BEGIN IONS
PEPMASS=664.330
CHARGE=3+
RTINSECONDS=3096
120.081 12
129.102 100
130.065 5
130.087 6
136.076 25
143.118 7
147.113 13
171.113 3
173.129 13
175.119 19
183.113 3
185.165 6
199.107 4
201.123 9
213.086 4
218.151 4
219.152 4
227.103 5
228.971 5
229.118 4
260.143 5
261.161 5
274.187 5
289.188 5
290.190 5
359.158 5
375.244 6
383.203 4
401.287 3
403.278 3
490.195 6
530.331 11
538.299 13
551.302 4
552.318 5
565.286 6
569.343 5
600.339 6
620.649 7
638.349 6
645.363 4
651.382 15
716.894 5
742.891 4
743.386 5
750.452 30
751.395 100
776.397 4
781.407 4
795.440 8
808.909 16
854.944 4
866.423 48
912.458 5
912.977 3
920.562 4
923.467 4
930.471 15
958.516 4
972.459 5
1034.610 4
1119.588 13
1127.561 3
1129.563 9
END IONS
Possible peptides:
1) MKDDPERPVFMDELLR [firm, 99%]
Formula: C86H139N23O27S2 | Theoretical neutral mass: 1989.9652 Da | Order not shown by the fragments: P5-E6, P8-V9
Labelled peaks:
| m/z | ion |
|---|---|
| 120.08 | Imm-F |
| 175.12 | y1 |
| 199.11 | int. PE-CO |
| 213.09 | int. DP |
| 227.10 | int. PE |
| 260.14 | b2 |
| 359.16 | int. KDD |
| 383.20 | int. PER |
| 401.29 | y3 |
| 490.20 | b4 |
| 530.33 | y4 |
| 620.65 | y15^3+ |
| 638.35 | y10^2+ |
| 645.36 | y5 |
| 751.40 | y12^2+ |
| 776.40 | y6 |
| 808.91 | y13^2+ |
| 866.42 | y14^2+ |
| 923.47 | y7 |
| 930.47 | y15^2+ |
| 1119.59 | y9 |

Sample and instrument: Conditions of this sample: organism: Metallosphaera javensis; material: whole cells; treatment: none (host monoculture). Cleavage enzyme: trypsin. Spectra were acquired by HCD fragmentation; the instrument was Orbitrap Exploris 480.